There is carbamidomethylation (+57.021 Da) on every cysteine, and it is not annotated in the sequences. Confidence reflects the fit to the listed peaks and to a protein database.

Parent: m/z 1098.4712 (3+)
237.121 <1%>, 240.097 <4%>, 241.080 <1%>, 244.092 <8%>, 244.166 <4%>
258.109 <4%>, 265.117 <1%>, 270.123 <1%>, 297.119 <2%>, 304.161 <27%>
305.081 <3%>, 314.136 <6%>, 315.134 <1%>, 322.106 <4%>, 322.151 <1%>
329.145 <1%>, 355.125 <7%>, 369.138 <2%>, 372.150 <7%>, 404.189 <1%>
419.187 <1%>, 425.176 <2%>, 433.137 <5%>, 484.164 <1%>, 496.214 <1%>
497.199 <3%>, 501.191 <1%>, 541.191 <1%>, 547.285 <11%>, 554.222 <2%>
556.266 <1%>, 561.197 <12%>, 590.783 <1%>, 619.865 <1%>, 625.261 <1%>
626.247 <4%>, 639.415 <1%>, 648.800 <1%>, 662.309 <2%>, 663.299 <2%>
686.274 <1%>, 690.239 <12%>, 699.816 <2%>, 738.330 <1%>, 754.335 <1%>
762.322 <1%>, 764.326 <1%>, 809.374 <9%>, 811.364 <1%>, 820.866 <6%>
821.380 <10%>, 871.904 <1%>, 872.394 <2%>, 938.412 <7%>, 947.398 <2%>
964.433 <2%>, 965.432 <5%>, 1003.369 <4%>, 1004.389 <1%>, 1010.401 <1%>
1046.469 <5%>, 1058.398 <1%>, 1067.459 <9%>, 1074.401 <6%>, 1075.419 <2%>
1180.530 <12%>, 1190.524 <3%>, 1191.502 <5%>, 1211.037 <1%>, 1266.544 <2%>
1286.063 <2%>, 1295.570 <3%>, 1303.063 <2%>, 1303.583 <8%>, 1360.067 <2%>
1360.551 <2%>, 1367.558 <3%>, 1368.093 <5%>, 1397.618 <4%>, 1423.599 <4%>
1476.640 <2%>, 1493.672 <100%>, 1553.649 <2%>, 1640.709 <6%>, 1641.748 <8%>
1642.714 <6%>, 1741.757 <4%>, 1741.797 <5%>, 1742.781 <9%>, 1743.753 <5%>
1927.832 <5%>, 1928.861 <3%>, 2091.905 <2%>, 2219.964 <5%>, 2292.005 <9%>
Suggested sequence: (ac)-M(ox)DQQEGQQAEYWTFPTDLEEFDKDER (confidence 99%)
PTMs: acetylation on the N-terminus and oxidation on M1 | Molecular formula: C142H201N35O54S | Mass error: +4.2 ppm | Intensity explained: 61% | Cleavages seen: 19 of 25 | Precursor neutral mass: 3292.392 Da | Residues whose order the peaks leave open: M1-D2, G6-Q8, E10-Y11, P15-T16, E25-R26
Ions assigned: 240.097 internal-QE-H2O | 241.080 b2-CH4SO | 244.092 internal-DQ | 258.109 internal-QE | 304.161 y2 | 305.081 b2 | 314.136 internal-PTD | 329.145 internal-QAE | 369.138 b3-CH4SO | 372.150 internal-DQQ | 419.187 y3 | 433.137 b3 | 497.199 b4-CH4SO | 501.191 internal-DQQE | 547.285 y4 | 561.197 b4 | 590.783 y9^2 | 662.309 y5 | 690.239 b5 | 738.330 y12-H2O^2 | 809.374 y6 | 820.866 y13^2 | 938.412 y7 | 964.433 y15^2 | 1003.369 b8 | 1067.459 y8 | 1074.401 b9 | 1180.530 y9 | 1295.570 y10 | 1476.640 y12-NH3 | 1493.672 y12 | 1741.797 y14 | 2219.964 y17

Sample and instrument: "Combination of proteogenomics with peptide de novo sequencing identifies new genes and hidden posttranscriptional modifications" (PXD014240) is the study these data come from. The sample material stems from Sordaria macrospora. Experimental condition: strain: R19027 (wild type); genotype: wild type; genome: PRJNA391581; material: mycelium; time: 7 days; medium: BMM liquid medium; method: trypsin digestion, pH 8. Cleaved with trypsin.